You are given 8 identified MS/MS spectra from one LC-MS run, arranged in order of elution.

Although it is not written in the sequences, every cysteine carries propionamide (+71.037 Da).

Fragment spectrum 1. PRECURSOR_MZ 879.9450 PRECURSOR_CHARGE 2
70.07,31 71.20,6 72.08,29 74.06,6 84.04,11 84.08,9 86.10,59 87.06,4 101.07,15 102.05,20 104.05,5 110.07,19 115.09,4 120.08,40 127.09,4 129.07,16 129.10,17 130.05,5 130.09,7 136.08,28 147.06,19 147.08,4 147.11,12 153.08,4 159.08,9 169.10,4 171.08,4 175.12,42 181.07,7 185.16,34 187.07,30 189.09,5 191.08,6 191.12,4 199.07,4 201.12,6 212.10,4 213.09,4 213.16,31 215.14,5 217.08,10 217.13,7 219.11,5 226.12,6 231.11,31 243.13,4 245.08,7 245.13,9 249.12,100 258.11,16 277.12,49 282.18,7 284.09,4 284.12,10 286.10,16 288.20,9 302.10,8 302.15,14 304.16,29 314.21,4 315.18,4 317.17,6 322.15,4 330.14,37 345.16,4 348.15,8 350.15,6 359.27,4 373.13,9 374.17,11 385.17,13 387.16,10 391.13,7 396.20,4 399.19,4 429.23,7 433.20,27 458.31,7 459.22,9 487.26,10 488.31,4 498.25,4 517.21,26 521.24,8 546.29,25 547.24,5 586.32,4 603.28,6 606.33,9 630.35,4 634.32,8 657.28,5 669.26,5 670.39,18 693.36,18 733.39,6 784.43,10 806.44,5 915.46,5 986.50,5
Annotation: 175.12 -> y1 +R, 288.20 -> y2 +L, 458.31 -> y4 +AV, 670.39 -> y6 +PD, 784.43 -> y7 +N, 915.46 -> y8 +M, 986.50 -> y9 +A, 213.16 -> b2 +LV, 314.21 -> b3 +T, 429.23 -> b4 +D, 603.28 -> b5 +C, 185.16 -> a2, 284.12 -> int. PDA, 345.16 -> int. CVA, 391.13 -> int. TDC, 70.07 -> P immonium, 72.08 -> V immonium, 74.06 -> T immonium, 86.10 -> L/I immonium, 87.06 -> N immonium, 104.05 -> M immonium
Likeliest peptide: LVTDCVAAMNPDAVLR 99%
Molecular formula: C74H127N21O24S2; Matched intensity: 26%; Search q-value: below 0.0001; Protein match: 3'(2'),5'-bisphosphate nucleotidase 1 (BPNT1, O95861); Order not shown by the fragments: L1-V2, V6-A7, P11-D12, A13-V14
Probably mixed in: EFAGEDTSDLFLEER, charge 2, m/z 879.40; its peaks: 277.12 -> b2, 304.16 -> y2, 348.15 -> b3, 433.20 -> y3, 546.29 -> y4, 693.36 -> y5, 806.44 -> y6

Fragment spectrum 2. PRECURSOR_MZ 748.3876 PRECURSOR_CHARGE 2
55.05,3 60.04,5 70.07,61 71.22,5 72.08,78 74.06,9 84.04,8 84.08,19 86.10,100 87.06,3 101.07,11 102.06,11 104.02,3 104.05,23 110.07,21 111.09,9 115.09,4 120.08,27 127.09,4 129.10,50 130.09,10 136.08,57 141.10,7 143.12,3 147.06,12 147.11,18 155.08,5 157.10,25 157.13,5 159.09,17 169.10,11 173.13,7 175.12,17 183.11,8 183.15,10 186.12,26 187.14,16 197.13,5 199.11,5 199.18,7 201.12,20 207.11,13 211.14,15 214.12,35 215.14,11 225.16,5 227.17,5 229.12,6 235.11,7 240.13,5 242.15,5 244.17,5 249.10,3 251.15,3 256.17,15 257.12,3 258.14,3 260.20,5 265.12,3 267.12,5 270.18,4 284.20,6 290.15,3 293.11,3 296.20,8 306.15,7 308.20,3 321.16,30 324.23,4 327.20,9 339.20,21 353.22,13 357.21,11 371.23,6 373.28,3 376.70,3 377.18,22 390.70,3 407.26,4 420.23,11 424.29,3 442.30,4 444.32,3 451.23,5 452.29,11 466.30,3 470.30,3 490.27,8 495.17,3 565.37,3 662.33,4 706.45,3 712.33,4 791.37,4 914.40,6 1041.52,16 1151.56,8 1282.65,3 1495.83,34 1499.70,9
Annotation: 175.12 -> y1 +R, 662.33 -> y5, 791.37 -> y6 +E, 1041.52 -> y8 +HL, 1282.65 -> y10 +IQ, 214.12 -> b2 +NV, 327.20 -> b3 +I, 1151.56 -> y9-H2O, 87.06 -> a1, 186.12 -> a2, 72.08 -> V immonium, 84.04 -> E-H2O immonium, 86.10 -> L/I immonium, 101.07 -> Q immonium, 102.06 -> E immonium, 104.05 -> M immonium, 110.07 -> H immonium
Likeliest peptide: NVIQHLEMELNR 99%
Molecular formula: C63H106N20O20S; Matched intensity: 31%; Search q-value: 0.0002; Protein match: Kinesin heavy chain isoform 5C (KIF5C, O60282); Order not shown by the fragments: N1-V2, H5-L6, M8-N11
Probably mixed in: GVVTLLSDYEVCK, charge 2, m/z 748.89; its peaks: 147.11 -> y1, 157.10 -> b2, 256.17 -> b3, 321.16 -> y2, 357.21 -> b4, 420.23 -> y3, 470.30 -> b5, 712.33 -> y5, 914.40 -> y7

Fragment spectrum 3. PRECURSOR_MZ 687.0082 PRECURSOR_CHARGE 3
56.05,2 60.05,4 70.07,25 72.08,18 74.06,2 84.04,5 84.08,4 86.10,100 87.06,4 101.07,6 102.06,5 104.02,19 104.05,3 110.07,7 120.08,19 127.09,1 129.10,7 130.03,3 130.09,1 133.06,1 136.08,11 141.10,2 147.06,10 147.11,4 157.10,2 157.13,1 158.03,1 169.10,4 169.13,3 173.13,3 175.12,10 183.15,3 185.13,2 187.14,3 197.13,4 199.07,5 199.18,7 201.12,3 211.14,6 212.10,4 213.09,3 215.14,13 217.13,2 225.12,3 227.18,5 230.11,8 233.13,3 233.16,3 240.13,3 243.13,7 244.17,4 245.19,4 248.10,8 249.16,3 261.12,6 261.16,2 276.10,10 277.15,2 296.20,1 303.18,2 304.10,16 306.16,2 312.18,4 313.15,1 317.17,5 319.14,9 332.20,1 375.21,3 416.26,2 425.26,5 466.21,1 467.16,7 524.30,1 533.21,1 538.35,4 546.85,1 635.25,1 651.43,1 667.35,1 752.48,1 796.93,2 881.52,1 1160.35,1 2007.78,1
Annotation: 175.12 -> y1 +R, 312.18 -> y2 +H, 425.26 -> y3 +I, 538.35 -> y4 +L, 651.43 -> y5 +L, 752.48 -> y6 +T, 881.52 -> y7 +E, 796.93 -> y14^2, 304.10 -> b2 +CE, 467.16 -> b3 +Y, 635.25 -> b5 +PA, 261.16 -> y4-NH3^2, 147.06 -> a1, 276.10 -> a2, 141.10 -> int. PA-CO, 157.13 -> int. AL-CO, 169.10 -> int. PA, 185.13 -> int. AL, 187.14 -> int. TL-CO, 197.13 -> int. TL-H2O, 199.18 -> int. LL-CO, 215.14 -> int. TL, 225.12 -> int. LE-H2O, 227.18 -> int. LL, 233.13 -> int. YP-CO, 240.13 -> int. PAA, 243.13 -> int. LE, 261.12 -> int. YP, 70.07 -> P immonium, 74.06 -> T immonium, 84.04 -> E-H2O immonium, 86.10 -> L/I immonium, 87.06 -> N immonium, 102.06 -> E immonium, 110.07 -> H immonium, 136.08 -> Y immonium
Likeliest peptide: CEYPAACNALETLLIHR 99%
Molecular formula: C89H143N25O27S2; Matched intensity: 61%; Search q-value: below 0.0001; Protein match: Delta-1-pyrroline-5-carboxylate synthase (ALDH18A1, P54886); Order not shown by the fragments: C1-E2, P4-A5, A6-L10

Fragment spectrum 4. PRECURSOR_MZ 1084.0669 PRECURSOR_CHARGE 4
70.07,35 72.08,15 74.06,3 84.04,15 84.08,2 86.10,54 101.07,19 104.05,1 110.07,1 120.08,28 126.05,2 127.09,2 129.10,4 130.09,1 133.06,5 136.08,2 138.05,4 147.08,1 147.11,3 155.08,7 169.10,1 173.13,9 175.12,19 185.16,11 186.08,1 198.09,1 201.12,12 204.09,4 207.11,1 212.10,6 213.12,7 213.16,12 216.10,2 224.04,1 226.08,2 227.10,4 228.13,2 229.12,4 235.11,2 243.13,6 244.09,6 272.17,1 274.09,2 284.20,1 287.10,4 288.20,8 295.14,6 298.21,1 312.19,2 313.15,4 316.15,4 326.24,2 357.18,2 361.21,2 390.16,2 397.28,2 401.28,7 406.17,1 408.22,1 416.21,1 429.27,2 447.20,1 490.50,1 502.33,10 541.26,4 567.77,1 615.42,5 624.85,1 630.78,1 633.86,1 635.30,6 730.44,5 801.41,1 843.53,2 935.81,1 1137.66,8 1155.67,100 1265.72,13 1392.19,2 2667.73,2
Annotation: 175.12 -> y1 +R, 288.20 -> y2 +I, 401.28 -> y3 +L, 502.33 -> y4 +T, 615.42 -> y5 +L, 730.44 -> y6 +D, 843.53 -> y7 +L, 1155.67 -> y11, 213.16 -> b2 +VL, 326.24 -> b3 +L, 397.28 -> b4 +A, 1137.66 -> y11-H2O, 1265.72 -> y12-H2O, 633.86 -> y12-NH3^2, 185.16 -> a2, 127.09 -> int. PG-CO, 155.08 -> int. PG, 173.13 -> int. SL-CO, 198.09 -> int. GGT-H2O, 201.12 -> int. SL, 207.11 -> int. FS-CO, 212.10 -> int. PGG, 216.10 -> int. GGT, 227.10 -> int. EP, 229.12 -> int. LD, 235.11 -> int. FS, 244.09 -> int. DQ, 298.21 -> int. LLA, 313.15 -> int. PGGT, 316.15 -> int. SLD, 357.18 -> int. LDQ, 541.26 -> int. PGGTLD, 70.07 -> P immonium, 72.08 -> V immonium, 74.06 -> T immonium, 84.04 -> E-H2O immonium, 86.10 -> L/I immonium, 101.07 -> Q immonium, 110.07 -> H immonium, 120.08 -> F immonium
Likeliest peptide: VLLALFCHEPCRPLHQLATDSTFSLDQPGGTLDLTLIR 90%
Molecular formula: C193H310N52O57S2; Matched intensity: 83%; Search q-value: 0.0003; Protein match: Transcription intermediary factor 1-beta (TRIM28, Q13263); Order not shown by the fragments: V1-L2, L5-Q27, P28-T31

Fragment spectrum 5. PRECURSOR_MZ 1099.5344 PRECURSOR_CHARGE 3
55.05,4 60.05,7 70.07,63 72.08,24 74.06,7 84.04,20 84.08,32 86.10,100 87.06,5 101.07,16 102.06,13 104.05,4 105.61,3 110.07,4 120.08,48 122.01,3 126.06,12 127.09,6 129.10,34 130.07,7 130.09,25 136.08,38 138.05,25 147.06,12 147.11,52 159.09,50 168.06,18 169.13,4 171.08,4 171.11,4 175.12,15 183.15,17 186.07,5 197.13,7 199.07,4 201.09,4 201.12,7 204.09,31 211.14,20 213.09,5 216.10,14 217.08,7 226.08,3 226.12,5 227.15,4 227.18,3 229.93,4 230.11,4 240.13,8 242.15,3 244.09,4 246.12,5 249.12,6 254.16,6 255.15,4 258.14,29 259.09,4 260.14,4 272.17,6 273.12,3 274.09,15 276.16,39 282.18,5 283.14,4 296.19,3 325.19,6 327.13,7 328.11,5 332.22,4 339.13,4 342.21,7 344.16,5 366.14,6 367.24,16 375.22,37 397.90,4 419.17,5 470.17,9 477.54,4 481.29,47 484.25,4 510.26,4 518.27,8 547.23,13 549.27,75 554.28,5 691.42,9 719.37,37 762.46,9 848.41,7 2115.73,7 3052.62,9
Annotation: 147.11 -> y1 +K, 74.06 -> y1^2, 276.16 -> y2 +E, 375.22 -> y3 +V, 549.27 -> y4 +C, 719.37 -> y6 +GL, 848.41 -> y7 +E, 254.16 -> b2 +RP, 367.24 -> b3 +L, 481.29 -> b4 +N, 691.42 -> b6 +PL, 762.46 -> b7 +A, 129.10 -> y1-H2O, 130.09 -> y1-NH3, 258.14 -> y2-H2O, 175.12 -> b3-H2O^2, 171.11 -> int. GL, 183.15 -> int. PL-CO, 199.07 -> int. SE-H2O, 211.14 -> int. PL, 216.10 -> int. NT, 217.08 -> int. SE, 249.12 -> int. TF, 259.09 -> int. EE, 273.12 -> int. SGQ, 282.18 -> int. PLA, 325.19 -> int. PLN, 344.16 -> int. ASGQ, 60.05 -> S immonium, 70.07 -> P immonium, 72.08 -> V immonium, 84.04 -> E-H2O immonium, 84.08 -> K-NH3 immonium, 86.10 -> L/I immonium, 87.06 -> N immonium, 101.07 -> Q immonium, 102.06 -> E immonium, 120.08 -> F immonium, 136.08 -> Y immonium, 159.09 -> W immonium
Likeliest peptide: RPLNPLASGQGTSEENTFYSWLEGLCVEK 90%
Molecular formula: C145H222N38O48S; Matched intensity: 73%; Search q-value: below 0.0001; Protein match: ERO1-like protein alpha (ERO1A, Q96HE7); Order not shown by the fragments: R1-P2, P5-L6, S8-L22, G24-L25

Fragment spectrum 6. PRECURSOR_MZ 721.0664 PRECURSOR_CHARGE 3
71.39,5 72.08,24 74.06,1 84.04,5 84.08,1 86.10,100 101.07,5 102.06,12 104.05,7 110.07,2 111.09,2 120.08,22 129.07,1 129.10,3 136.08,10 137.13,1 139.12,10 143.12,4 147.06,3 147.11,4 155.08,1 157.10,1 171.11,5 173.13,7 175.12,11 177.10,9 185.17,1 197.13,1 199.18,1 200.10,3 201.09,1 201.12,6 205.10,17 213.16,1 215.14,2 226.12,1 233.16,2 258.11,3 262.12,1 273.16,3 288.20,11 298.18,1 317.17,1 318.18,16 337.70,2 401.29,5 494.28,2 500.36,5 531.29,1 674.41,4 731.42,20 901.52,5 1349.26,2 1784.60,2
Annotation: 175.12 -> y1 +R, 288.20 -> y2 +I, 401.29 -> y3 +L, 500.36 -> y4 +V, 337.70 -> y5^2 +C, 731.42 -> y6 +G, 205.10 -> b2 +GF, 318.18 -> b3 +L, 177.10 -> a2, 143.12 -> int. LG-CO, 155.08 -> int. GP, 171.11 -> int. LG, 173.13 -> int. SL-CO, 185.17 -> int. VL-CO, 200.10 -> int. AQ, 201.12 -> int. SL, 213.16 -> int. VL, 258.11 -> int. QE, 298.18 -> int. PSL, 72.08 -> V immonium, 84.04 -> E-H2O immonium, 86.10 -> L/I immonium, 101.07 -> Q immonium, 102.06 -> E immonium, 120.08 -> F immonium
Likeliest peptide: GFLFGPSLAQELGLGCVLIR 90%
Molecular formula: C100H161N25O26S; Matched intensity: 78%; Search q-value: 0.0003; Protein match: Adenine phosphoribosyltransferase (APRT, P07741); Order not shown by the fragments: G1-F2, F4-L14

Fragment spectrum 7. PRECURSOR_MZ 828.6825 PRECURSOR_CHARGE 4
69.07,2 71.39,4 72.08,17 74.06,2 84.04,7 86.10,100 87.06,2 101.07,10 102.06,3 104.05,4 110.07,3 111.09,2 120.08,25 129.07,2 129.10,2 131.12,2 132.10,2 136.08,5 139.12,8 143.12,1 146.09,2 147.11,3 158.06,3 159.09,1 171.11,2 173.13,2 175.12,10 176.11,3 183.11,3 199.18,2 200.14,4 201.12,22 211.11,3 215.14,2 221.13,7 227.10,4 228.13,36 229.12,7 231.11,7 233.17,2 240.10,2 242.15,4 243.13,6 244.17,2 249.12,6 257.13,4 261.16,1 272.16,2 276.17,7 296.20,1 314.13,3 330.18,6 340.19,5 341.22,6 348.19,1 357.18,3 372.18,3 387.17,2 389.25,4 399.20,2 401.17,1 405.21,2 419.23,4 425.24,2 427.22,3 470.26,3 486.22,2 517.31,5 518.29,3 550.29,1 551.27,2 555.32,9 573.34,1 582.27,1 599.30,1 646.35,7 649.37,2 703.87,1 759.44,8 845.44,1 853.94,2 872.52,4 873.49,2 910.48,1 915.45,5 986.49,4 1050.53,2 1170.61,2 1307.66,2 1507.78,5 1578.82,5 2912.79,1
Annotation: 175.12 -> y1 +R, 555.32 -> y5, 1050.53 -> y9, 1307.66 -> y12 +SGL, 703.87 -> y13^2 +V, 1507.78 -> y14 +T, 1578.82 -> y15 +A, 853.94 -> y16^2 +Q, 910.48 -> y17^2 +L, 249.12 -> b2 +FT, 348.19 -> b3 +V, 419.23 -> b4 +A, 231.11 -> b2-H2O, 330.18 -> b3-H2O, 221.13 -> a2, 143.12 -> int. VA-CO, 171.11 -> int. VA, 173.13 -> int. TV-CO, 183.11 -> int. TV-H2O, 201.12 -> int. TV, 215.14 -> int. EL-CO, 227.10 -> int. PE, 233.17 -> int. FL-CO, 242.15 -> int. IQ, 243.13 -> int. EL, 257.13 -> int. QQ, 261.16 -> int. FL, 272.16 -> int. TVA, 314.13 -> int. SPE, 340.19 -> int. PEL, 387.17 -> int. AMSP, 427.22 -> int. SPEL, 72.08 -> V immonium, 74.06 -> T immonium, 84.04 -> E-H2O immonium, 86.10 -> L/I immonium, 101.07 -> Q immonium, 102.06 -> E immonium, 104.05 -> M immonium, 110.07 -> H immonium, 120.08 -> F immonium
Likeliest peptide: FTVAMSPELIQQFLQATVSGLHETQPPSVR 90%
Molecular formula: C148H235N39O45S; Matched intensity: 63%; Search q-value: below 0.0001; Protein match: Importin-9 (IPO9, Q96P70); Order not shown by the fragments: F1-T2, M5-F13, S19-L21, H22-Q25, P26-V29

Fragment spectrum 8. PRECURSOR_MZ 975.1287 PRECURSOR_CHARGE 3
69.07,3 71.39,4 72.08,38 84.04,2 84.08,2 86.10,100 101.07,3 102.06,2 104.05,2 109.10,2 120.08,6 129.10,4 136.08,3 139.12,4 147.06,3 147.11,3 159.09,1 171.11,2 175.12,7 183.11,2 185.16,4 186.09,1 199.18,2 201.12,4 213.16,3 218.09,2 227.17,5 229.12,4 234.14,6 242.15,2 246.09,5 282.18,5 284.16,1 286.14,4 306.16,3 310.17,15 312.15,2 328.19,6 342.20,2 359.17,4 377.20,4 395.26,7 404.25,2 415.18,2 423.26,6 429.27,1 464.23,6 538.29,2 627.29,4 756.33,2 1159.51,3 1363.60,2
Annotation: 175.12 -> y1 +R, 306.16 -> y2 +M, 377.20 -> y3 +A, 464.23 -> y4 +S, 627.29 -> y5 +Y, 756.33 -> y6 +E, 310.17 -> b3 +[-17.0265]-QVV, 423.26 -> b4 +I, 538.29 -> b5 +D, 84.04 -> a1, 183.11 -> a2, 282.18 -> a3, 395.26 -> a4, 185.16 -> int. VI-CO, 186.09 -> int. GQ, 199.18 -> int. LL-CO, 201.12 -> int. ID-CO, 213.16 -> int. VI, 227.17 -> int. LL, 229.12 -> int. ID, 286.14 -> int. IDG, 328.19 -> int. VID, 342.20 -> int. LLD, 415.18 -> int. IDGE, 72.08 -> V immonium, 86.10 -> L/I immonium, 101.07 -> Q immonium, 102.06 -> E immonium, 104.05 -> M immonium, 136.08 -> Y immonium
Likeliest peptide: [-17.0265]-QVVIDGETCLLDILDTAGQEEYSAMR 90%
Molecular formula: C124H199N31O46S2; Matched intensity: 79%; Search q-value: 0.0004; Order not shown by the fragments: Q1-V3, G6-E20

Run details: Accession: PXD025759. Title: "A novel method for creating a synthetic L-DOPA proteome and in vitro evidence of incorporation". Organism(s): Homo sapiens. Protease for the digest: trypsin. Acquired on Q Exactive.